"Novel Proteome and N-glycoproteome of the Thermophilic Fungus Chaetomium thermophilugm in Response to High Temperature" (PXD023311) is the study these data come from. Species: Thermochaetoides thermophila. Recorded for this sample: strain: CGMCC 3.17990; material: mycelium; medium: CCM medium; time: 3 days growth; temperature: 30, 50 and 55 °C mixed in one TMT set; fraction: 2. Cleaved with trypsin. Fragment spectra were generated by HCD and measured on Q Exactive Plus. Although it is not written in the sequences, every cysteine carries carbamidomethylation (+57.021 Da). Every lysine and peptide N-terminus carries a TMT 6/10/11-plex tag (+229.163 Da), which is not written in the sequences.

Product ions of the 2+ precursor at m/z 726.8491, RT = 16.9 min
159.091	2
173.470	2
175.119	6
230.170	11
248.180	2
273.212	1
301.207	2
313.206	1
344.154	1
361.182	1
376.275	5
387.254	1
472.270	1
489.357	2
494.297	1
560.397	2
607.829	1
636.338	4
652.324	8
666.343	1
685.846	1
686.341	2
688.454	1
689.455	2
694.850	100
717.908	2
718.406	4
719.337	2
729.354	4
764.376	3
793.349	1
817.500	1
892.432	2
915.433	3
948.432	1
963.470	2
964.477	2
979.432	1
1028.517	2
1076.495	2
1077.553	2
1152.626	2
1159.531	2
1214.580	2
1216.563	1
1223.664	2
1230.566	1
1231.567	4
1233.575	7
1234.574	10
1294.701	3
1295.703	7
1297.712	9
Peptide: M(ox)QCQWLGER
ID confidence: 90%
Formula: C58[13C]4H98N17[15N]O18S2; Monoisotopic mass: 1451.6852 Da; Error: -1.1 ppm; Neutral mass: 1451.684 Da
Ion assignments: 159.091 (imm(W)); 175.119 (y1); 230.170 (tag ion); 344.154 (y3-NH3); 361.182 (y3); 694.850 (precursor-CH4SO 2+); 729.354 (b4-CH4SO); 793.349 (b4); 915.433 (b5-CH4SO); 948.432 (y7); 979.432 (b5); 1028.517 (b6-CH4SO); 1076.495 (y8); 1214.580 (b8-CH4SO)
Probable second peptide in the scan: AGNYEQALK [z=2] - 376.275 (y1); 472.270 (b3); 489.357 (y2); 560.397 (y3); 688.454 (y4); 764.376 (b5); 817.500 (y5); 892.432 (b6); 963.470 (b7)